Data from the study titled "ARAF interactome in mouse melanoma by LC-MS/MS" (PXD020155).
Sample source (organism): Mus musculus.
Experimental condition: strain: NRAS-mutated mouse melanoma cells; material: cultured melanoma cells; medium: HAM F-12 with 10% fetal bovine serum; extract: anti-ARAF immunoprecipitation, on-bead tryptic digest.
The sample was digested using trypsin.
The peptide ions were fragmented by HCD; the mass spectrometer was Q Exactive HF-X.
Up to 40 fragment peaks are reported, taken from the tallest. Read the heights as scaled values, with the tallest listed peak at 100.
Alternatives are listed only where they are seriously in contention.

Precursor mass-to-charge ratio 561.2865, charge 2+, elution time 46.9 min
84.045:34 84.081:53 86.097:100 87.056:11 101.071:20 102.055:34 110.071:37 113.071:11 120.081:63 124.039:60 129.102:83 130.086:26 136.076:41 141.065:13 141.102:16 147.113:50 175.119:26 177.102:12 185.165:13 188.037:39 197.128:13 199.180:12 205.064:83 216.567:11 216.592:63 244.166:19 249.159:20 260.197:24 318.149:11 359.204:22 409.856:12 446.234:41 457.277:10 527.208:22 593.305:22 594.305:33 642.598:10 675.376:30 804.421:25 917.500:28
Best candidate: GM[Oxidation]IENGPFLK
Estimated probability: 0.99
Chemical formula: C50H80N12O15S
Cleavages seen: 5 of 9
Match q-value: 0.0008
Protein: Interferon-induced very large GTPase 1 (Gvin1, Q80SU7)
Residues: 858-867
Organism: Mus musculus
Order not fixed by the main ion series: G1-M2, N5-F8
Assignments:
imm L/I	86.097
y1-H2O	129.102
b2	205.064
imm F	120.081
imm K-NH3	84.081
y1	147.113
imm E-H2O	84.045
imm E	102.055
y6	675.376
y8	917.500
y1-NH3	130.086
y7	804.421
y2	260.197
b2-CH4SO	141.065
imm N	87.056
b3	318.149